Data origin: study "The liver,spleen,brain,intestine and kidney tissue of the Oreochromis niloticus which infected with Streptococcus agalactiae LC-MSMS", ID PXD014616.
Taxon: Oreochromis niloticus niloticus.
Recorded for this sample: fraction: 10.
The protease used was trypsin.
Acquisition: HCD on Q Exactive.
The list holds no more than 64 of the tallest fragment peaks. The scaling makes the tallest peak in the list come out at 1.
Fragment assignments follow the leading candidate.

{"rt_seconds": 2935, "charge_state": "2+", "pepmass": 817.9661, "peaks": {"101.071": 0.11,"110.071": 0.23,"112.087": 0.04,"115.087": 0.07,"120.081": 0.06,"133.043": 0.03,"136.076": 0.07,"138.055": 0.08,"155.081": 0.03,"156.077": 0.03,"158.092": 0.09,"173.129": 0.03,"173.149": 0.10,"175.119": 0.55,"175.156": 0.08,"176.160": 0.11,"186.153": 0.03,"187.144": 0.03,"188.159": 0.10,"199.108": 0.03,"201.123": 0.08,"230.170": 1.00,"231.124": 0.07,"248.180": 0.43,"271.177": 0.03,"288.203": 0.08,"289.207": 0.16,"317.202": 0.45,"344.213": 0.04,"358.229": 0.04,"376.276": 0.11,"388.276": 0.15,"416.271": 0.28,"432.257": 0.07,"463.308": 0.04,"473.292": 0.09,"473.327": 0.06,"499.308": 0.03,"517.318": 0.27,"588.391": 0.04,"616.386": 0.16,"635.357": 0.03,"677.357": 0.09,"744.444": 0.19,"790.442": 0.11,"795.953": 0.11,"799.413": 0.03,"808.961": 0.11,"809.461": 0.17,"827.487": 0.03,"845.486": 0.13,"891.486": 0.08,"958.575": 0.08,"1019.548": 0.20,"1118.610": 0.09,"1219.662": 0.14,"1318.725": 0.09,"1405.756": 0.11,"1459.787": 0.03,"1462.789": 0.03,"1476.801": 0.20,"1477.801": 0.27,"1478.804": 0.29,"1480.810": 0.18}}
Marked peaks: 101.071 is immonium Q; 112.087 is immonium R-NH3; 158.092 is y1-NH3; 173.129 is VT-CO internal; 175.119 is y1; 201.123 is VT internal; 230.170 is intact tag; 271.177 is y2-NH3; 288.203 is y2; 289.207 is a1; 317.202 is b1; 388.276 is a2; 416.271 is b2; 432.257 is y4; 499.308 is b3-H2O; 517.318 is b3; 588.391 is a4; 616.386 is b4; 677.357 is y7; 744.444 is b5; 790.442 is y8; 808.961 is prec-H2O(2+); 809.461 is prec-H2O(2+) M+1; 827.487 is b6-H2O; 845.486 is b6; 891.486 is y9; 958.575 is b7; 1019.548 is y10; 1118.610 is y11; 1219.662 is y12; 1318.725 is y13
Best candidate: [+229.1629]-SVTVQTISGTGSLR
Assignment confidence: high
Modified residues: a TMT 6/10/11-plex tag on the N-terminus
Molecular formula: C66[13C]4H124N19[15N]O24
Error: -1.6 ppm
Intensity explained: 61%
Protein: Aspartate aminotransferase (GOT2, A0A669C215)
Position in protein: 124-137
Species: Oreochromis niloticus
Precursor neutral mass: 1633.918 Da
Order not fixed by the main ion series: S8-T10, G11-S12